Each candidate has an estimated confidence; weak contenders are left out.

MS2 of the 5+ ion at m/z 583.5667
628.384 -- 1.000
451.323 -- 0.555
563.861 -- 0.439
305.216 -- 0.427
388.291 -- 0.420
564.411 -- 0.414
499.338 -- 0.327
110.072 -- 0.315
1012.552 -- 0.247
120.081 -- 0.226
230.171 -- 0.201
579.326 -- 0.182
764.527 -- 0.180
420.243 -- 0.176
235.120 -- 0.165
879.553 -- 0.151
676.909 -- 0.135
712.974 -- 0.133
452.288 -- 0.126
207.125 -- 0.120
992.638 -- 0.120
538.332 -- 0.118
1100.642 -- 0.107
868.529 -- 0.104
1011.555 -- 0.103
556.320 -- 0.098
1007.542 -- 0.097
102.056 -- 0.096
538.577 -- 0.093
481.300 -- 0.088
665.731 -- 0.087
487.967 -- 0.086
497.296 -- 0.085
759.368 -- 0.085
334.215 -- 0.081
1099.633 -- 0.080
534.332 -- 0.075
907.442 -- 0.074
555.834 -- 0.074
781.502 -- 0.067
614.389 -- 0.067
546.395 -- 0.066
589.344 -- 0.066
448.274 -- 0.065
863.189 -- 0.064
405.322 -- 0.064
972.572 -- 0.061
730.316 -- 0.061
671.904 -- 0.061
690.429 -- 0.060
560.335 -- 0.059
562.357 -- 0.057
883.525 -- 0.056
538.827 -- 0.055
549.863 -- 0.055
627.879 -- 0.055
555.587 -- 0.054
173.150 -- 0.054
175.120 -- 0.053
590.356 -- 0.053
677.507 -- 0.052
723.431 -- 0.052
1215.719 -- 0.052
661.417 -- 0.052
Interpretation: [+304.2071]-FLK[+304.2071]EEPHK[+304.2071]LDSLLK[+304.2071] - 99%
PTMs: a TMTpro tag on the N-terminus, a TMTpro tag on K3, a TMTpro tag on K8 and a TMTpro tag on K14; Molecular formula: C111[13C]28H229N23[15N]8O34; Monoisotopic mass: 2912.7845 Da; Backbone bonds with an ion: 11 of 13; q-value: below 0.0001; Precursor neutral mass: 2912.797 Da
Ion assignments: 451.323 = y1 | 564.411 = y2 | 764.527 = y4 | 879.553 = y5 | 992.638 = y6 | 712.974 = y7^2+ | 781.502 = y8^2+ | 452.288 = b1 | 499.338 = b3^2+ | 563.861 = b4^2+ | 628.384 = b5^2+ | 676.909 = b6^2+ | 497.296 = b7^3+ | 546.395 = y2-H2O | 207.125 = int PH-CO | 235.120 = int PH | 562.357 = int K[+304.2071]E | 102.056 = immonium E | 110.072 = immonium H | 120.081 = immonium F | 305.216 = cleaved tag

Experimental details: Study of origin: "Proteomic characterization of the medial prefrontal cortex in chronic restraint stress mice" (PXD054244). Origin (species): Mus musculus. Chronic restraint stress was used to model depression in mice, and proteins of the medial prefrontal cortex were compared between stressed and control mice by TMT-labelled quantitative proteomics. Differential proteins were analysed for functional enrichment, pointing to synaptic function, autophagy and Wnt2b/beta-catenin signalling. Cleaved with trypsin. Mass spectrometer: Orbitrap Fusion Lumos.